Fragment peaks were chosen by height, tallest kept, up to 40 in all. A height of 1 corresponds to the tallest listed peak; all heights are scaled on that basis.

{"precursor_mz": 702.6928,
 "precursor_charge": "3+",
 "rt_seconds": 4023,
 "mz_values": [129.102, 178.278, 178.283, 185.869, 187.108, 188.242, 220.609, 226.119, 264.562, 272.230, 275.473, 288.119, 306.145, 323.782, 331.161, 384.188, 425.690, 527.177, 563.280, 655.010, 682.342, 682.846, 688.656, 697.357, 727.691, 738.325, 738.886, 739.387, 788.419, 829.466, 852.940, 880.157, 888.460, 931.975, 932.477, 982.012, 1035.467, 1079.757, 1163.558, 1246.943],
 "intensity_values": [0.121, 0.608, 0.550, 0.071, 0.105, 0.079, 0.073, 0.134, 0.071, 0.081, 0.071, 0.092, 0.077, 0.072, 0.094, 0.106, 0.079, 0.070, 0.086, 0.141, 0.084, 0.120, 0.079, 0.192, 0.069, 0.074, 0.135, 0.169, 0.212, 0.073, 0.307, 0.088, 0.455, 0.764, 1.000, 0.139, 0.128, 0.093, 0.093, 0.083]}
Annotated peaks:
  1035.467 y(9)
  1163.558 y(10) +K
  682.342 y(12)++ +SL
  738.886 y(13)++ +I
  788.419 y(14)++ +V
  852.940 y(15)++ +E
  888.460 y(16)++ +A
  931.975 y(17)++ +S
  331.161 b(4)
  129.102 y(1)-H2O
  187.108 y(2)-NH3
  226.119 b(3)-H2O
  384.188 b(5)-H2O
  288.119 internal-SAE
  682.846 y(12)++ iso1
  739.387 y(13)++ iso1
  932.477 y(17)++ iso1
Candidates:
#1 GSVSAEVISLKAEEMIEEGK (0.90)
Molecular formula: C89H152N22O34S
Calculated monoisotopic mass: 2105.0562 Da
Precursor error: +0.2 ppm
Share of listed intensity explained: 58%
Order not shown by the fragments: G1-V3, S9-L10, A12-K20

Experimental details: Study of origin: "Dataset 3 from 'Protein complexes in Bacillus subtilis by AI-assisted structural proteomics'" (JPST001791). Sample: Bacillus subtilis subsp. subtilis str. 168. In-cell crosslinking mass spectrometry with the cleavable crosslinker DSSO was used to map protein-protein interactions in Bacillus subtilis. For this dataset the soluble proteome of crosslinked cells was separated by protein size exclusion chromatography into pools, each digested, with crosslinked peptides enriched and fractionated by cation exchange and peptide size exclusion chromatography before LC-MS; results were used to validate AlphaFold-Multimer models. Sample conditions: strain: 168; material: cells, soluble proteome; treatment: in-cell crosslinking with DSSO; extract: crosslinked peptides enriched by cation exchange and size exclusion chromatography. Protease used: trypsin. The data come from Orbitrap Fusion Lumos.